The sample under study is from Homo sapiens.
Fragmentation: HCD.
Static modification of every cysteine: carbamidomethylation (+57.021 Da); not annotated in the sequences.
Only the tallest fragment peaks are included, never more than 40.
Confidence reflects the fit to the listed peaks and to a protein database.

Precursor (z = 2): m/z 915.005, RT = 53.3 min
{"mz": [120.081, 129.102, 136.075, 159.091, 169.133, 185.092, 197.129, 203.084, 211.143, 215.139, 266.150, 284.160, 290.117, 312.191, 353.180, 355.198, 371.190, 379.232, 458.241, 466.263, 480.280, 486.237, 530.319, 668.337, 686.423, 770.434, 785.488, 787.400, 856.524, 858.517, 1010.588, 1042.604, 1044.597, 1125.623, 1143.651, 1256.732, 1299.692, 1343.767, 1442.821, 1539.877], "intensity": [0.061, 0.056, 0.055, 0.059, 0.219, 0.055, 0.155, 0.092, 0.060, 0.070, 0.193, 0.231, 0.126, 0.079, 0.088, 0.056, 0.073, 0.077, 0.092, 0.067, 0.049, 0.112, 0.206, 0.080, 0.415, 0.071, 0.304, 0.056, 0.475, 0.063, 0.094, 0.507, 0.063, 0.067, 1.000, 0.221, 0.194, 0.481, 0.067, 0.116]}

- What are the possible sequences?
  MASPVSITWAVRPLTLS 99%

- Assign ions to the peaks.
  imm(W)	159.091
PV-CO internal	169.133
SP internal	185.092
PV internal	197.129
b2	203.084
PL internal	211.143
IT internal	215.139
SPV-H2O internal	266.150
SPV internal	284.160
b3	290.117
PLT internal	312.191
ASPV internal	355.198
SPVS internal	371.190
a5	458.241
b5	486.237
y5	530.319
b7-H2O	668.337
y6	686.423
y7	785.488
b8	787.400
y8	856.524
y9	1042.604
y10	1143.651
y11	1256.732
b12	1299.692
y12	1343.767
y14	1539.877